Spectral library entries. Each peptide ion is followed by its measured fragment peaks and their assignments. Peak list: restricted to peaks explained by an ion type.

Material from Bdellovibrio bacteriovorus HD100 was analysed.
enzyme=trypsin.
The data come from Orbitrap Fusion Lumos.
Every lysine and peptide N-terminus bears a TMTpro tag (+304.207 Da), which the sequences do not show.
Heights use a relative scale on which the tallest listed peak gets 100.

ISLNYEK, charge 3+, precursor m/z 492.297
- 136.075|55 = imm. Y
- 228.134|3 = internal LN
- 265.118|5 = internal YE-CO
- 281.680|5 = y(2)-H2O^2
- 293.113|4 = internal YE
- 305.214|13 = whole tag
- 315.166|2 = internal SLN
- 390.303|13 = a(1)
- 418.298|41 = b(1)
- 451.319|100 = y(1)
- 487.319|32 = b(2)-H2O
- 505.330|84 = b(2)
- 562.351|15 = y(2)-H2O
- 580.362|40 = y(2)
- 590.418|10 = a(3)
- 600.403|11 = b(3)-H2O
- 618.414|30 = b(3)
- 704.463|8 = a(4)
- 732.457|59 = b(4)
- 743.422|12 = y(3)
- 840.445|1 = y(4)-NH3
- 857.460|2 = y(4)
- 895.523|2 = b(5)
Est. probability: 0.99

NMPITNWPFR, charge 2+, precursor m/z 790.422
- 159.091|14 = imm. W
- 305.159|9 = y(2)-NH3
- 305.214|9 = whole tag
- 391.263|9 = a(1)
- 401.226|7 = y(3)-H2O
- 402.213|42 = y(3)-NH3
- 419.255|72 = b(1)
- 522.303|23 = a(2)
- 550.296|67 = b(2)
- 588.292|12 = y(4)-NH3
- 605.316|15 = y(4)
- 612.313|7 = internal PITNW
- 719.360|12 = y(5)
- 732.438|10 = a(4)
- 760.431|18 = b(4)
- 781.911|30 = precursor-NH3^2
- 820.409|15 = y(6)
- 861.478|9 = b(5)
- 933.488|6 = y(7)
- 975.520|41 = b(6)
- 1030.547|100 = y(8)
- 1161.590|50 = b(7)
Est. probability: 0.99

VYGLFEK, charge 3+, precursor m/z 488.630
- 120.080|69 = imm. F
- 226.163|2 = y(1)^2
- 249.122|11 = internal FE-CO
- 277.118|6 = internal FE
- 281.679|6 = y(2)-H2O^2
- 305.214|12 = whole tag
- 364.218|2 = y(3)^2
- 376.287|16 = a(1)
- 404.282|40 = b(1)
- 451.319|67 = y(1)
- 539.350|3 = a(2)
- 562.350|16 = y(2)-H2O
- 567.344|20 = b(2)
- 580.361|52 = y(2)
- 596.373|3 = a(3)
- 624.366|100 = b(3)
- 709.457|24 = a(4)
- 727.428|13 = y(3)
- 737.450|49 = b(4)
- 884.517|2 = b(5)
Est. probability: 0.99

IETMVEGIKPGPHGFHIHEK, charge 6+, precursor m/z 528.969
- 110.071|31 = imm. H
- 201.123|10 = internal VE-CO
- 229.117|13 = internal VE
- 286.138|17 = internal VEG
- 305.213|59 = whole tag
- 342.155|6 = internal HGF
- 359.213|57 = y(3)^2
- 389.191|6 = internal PGPH
- 390.302|21 = a(1)
- 415.754|8 = y(4)^2
- 418.297|75 = b(1)
- 451.318|40 = y(1)
- 488.265|7 = y(10)^3
- 520.616|40 = y(11)^3
- 547.339|78 = b(2)
- 580.361|54 = y(2)
- 586.328|15 = y(7)^2
- 603.412|27 = internal GIK
- 620.390|9 = a(3)
- 630.376|38 = b(3)-H2O
- 648.386|100 = b(3)
- 654.859|12 = y(8)^2
- 664.716|13 = y(12)^3
- 703.384|17 = y(9)^2
- 717.417|48 = y(3)
- 731.895|25 = y(10)^2
- 779.426|44 = b(4)
- 780.421|89 = y(11)^2
- 830.502|9 = y(4)
- 878.495|4 = b(5)
- 967.563|8 = y(5)
- 1171.647|4 = y(7)
Est. probability: 0.99